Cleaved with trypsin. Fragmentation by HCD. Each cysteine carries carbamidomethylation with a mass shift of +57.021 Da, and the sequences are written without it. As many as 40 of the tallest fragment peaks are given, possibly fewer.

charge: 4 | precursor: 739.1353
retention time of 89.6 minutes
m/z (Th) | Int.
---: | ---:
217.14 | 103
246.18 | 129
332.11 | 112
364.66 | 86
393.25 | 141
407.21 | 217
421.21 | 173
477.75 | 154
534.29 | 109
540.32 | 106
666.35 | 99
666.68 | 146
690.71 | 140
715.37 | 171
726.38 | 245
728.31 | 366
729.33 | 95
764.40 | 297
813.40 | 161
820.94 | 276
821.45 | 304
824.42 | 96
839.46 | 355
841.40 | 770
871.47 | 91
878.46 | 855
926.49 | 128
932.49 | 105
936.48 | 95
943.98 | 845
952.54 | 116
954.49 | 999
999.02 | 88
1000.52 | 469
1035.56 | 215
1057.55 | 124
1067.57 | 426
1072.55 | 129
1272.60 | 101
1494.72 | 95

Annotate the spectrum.
y2 (246.18) | y3 (393.25) | y4 (540.32) | y7 (932.49) | y12^2 (764.40) | y13^2 (820.94) | y14^2 (878.46) | y15^2 (943.98) | y16^2 (1000.52) | y21^3 (871.47) | b6 (728.31) | b6^2 (364.66) | b7 (841.40) | b7^2 (421.21) | b8 (954.49) | b8^2 (477.75) | b9 (1067.57) | b9^2 (534.29) | b23^3 (936.48) | a7 (813.40) | a8 (926.49) | internal-PETREI (726.38) | y13^2+i (821.45)

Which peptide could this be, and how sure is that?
{"DPETREIILMDLVRPQDTYQFFVK": "near certain, 99%"}

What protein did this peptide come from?
Centromere protein C (CENPC, Q03188), residues 829 to 852.

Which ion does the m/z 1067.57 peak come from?
The peak at m/z 1067.57 is assigned to b9, which represents the first 9 residues (DPETREIIL), charge 1+.